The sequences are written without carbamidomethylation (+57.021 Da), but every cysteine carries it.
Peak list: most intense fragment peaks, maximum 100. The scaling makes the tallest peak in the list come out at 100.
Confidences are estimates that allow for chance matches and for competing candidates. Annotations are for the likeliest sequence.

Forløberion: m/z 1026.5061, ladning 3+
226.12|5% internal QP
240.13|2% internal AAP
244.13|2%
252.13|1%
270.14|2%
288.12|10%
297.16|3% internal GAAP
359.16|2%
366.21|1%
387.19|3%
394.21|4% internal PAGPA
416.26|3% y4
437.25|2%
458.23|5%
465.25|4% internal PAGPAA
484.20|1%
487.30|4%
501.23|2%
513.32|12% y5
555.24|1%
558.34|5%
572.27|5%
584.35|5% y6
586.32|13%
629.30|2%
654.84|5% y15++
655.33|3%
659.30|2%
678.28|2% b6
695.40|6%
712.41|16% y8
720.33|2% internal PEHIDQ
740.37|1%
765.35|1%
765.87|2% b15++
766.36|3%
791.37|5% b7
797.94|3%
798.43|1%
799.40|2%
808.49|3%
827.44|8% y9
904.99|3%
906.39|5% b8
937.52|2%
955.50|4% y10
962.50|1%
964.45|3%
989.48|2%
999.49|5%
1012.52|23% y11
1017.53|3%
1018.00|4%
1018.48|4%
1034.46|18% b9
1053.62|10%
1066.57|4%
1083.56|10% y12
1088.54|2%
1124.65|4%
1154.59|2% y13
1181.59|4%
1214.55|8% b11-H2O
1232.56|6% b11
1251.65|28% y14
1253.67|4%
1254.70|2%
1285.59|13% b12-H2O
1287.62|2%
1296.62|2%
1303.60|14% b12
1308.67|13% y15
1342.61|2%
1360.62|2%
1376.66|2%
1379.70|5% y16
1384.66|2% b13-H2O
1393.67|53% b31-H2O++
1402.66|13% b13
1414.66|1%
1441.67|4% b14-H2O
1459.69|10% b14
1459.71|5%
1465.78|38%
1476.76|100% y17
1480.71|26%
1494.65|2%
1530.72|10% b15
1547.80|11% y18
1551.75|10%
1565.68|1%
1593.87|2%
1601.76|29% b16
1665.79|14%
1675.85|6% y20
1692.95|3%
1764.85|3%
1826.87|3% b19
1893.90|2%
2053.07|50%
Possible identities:
1. ANEPEHIDQPTAVGAAPAGPAAGQDGAAPAAVR, probability 99%
Mods: none
Elemental formula: C130H205N41O46
Error: +0.1 ppm
Share of listed intensity explained: 60%
Bond coverage: 22 of 32
Protein match: Daunorubicin/doxorubicin resistance ATP-binding protein DrrA (drrA6, A0ABY3YZZ7)
Species: Streptomyces rimosus
Measured neutral mass: 3076.496 Da
Residues the ladder does not order: A1-H6, P10-T11, G26-A27, A30-R33

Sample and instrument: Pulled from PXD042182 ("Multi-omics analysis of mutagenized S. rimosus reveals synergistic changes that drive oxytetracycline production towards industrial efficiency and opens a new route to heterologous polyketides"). The sample was obtained from Streptomyces rimosus subsp. rimosus. Experimental condition: material: cells. Protein digestion was performed with trypsin. These spectra were measured on Q Exactive HF. Fragment m/z values are singly charged equivalents where a charge could be assigned, and as recorded otherwise.